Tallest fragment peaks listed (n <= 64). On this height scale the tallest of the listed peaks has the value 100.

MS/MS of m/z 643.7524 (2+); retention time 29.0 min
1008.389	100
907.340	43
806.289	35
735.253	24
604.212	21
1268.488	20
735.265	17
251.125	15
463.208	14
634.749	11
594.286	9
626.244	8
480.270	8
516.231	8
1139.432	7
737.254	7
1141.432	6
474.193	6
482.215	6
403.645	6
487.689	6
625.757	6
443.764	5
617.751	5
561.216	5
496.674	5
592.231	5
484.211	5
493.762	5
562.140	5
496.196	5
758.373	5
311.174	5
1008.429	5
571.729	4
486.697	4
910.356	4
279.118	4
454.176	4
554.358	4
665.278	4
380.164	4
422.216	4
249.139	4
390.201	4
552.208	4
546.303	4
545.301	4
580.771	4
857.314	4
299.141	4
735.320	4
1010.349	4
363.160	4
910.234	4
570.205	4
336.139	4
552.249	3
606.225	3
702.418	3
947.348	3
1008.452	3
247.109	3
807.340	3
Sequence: FMTTAMY[+79.9663]DAR - near certain, 99%
Modifications: phosphorylation on Y7; Theoretical neutral mass: 1285.4872 Da; Precursor error: +2.3 ppm; Explained intensity: 54%; Cleavages seen: 6 of 9; Species: Homo sapiens; Precursor neutral mass: 1285.490 Da; Order not shown by the fragments: Y7-R10
What each peak is: a2 at 251.125 | b2 at 279.118 | b3 at 380.164 | y6 2+ at 403.645 | y7 2+ at 454.176 | b4-H2O at 463.208 | b5 at 552.249 | y9-H2O 2+ at 561.216 | y4 at 604.212 | prec-H2O 2+ at 634.749 | b6-H2O at 665.278 | y5 at 735.253 | y6 at 806.289 | y7 at 907.340 | y8 at 1008.389 | y9 at 1139.432

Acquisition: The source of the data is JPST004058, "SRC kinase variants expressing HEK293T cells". The sample comes from Homo sapiens. Sample details: strain: HEK293T; material: cell lysate; extract: TiO2 phosphopeptide enrichment. The protease here was trypsin.